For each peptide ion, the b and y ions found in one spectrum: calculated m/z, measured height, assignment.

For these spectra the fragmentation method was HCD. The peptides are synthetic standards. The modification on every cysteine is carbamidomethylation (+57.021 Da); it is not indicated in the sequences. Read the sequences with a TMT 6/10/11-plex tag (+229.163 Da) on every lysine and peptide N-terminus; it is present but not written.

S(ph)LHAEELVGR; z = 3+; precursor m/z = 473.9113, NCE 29
324.159=100.0 = b3^2+
773.415=46.0 = y7
573.336=42.0 = y5
702.378=39.0 = y6
488.721=34.0 = b6^2+
444.293=29.0 = y4
424.199=27.0 = b5^2+
359.678=22.0 = b4^2+
331.209=21.0 = y3
455.741=13.0 = y8^2+
232.140=12.0 = y2
397.169=11.0 = b1
175.119=10.0 = y1
545.263=10.0 = b7^2+
512.283=7.0 = y9^2+
647.312=6.0 = b3
510.253=2.0 = b2
222.650=1.0 = y4^2+
387.211=1.0 = y7^2+
718.349=1.0 = b4

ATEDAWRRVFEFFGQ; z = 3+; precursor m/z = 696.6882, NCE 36
721.870=100.0 = y11^2+
646.325=79.0 = b4
147.076=33.0 = y1
204.098=30.0 = y2
779.383=11.0 = y12^2+
301.207=9.0 = b1
717.362=7.0 = b5
795.915=7.0 = b11^2+
894.429=7.0 = y14^2+
351.166=6.0 = y3
530.275=5.0 = b7^2+
402.255=4.0 = b2
608.325=4.0 = b8^2+
869.449=4.0 = b12^2+
903.441=4.0 = b6
971.494=4.0 = b14^2+
942.983=3.0 = b13^2+

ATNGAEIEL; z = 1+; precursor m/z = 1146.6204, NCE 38
773.399=100.0 = b6
644.357=72.0 = b5
573.319=57.0 = b4
301.207=53.0 = b1
516.298=40.0 = b3
402.255=32.0 = b2
886.483=17.0 = b7
1015.526=9.0 = b8
574.308=4.0 = y5